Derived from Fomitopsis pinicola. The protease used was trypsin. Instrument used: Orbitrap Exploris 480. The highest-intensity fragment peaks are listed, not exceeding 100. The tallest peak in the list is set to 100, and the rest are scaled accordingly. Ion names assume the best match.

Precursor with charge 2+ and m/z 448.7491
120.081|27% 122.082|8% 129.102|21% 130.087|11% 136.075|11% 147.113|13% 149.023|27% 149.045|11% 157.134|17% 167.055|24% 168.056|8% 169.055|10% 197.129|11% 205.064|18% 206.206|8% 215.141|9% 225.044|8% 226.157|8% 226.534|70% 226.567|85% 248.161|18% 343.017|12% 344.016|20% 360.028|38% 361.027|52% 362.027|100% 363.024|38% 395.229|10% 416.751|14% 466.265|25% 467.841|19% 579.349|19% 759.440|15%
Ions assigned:
120.081  immonium F
466.265  y4
129.102  y1-H2O
579.349  y5
248.161  y2
205.064  b2
416.751  parent-CH4SO²⁺
147.113  y1
130.087  y1-NH3
395.229  y3
Suggested sequence: M[Oxidation]GLIAFTK - 0.99
Modifications: oxidation on M1 | Molecular formula: C41H69N9O11S | Precursor mass error: -0.1 ppm | Explained intensity: 22% | Backbone bonds with an ion: 6 of 7 | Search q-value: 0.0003 | Observed mass: 895.484 Da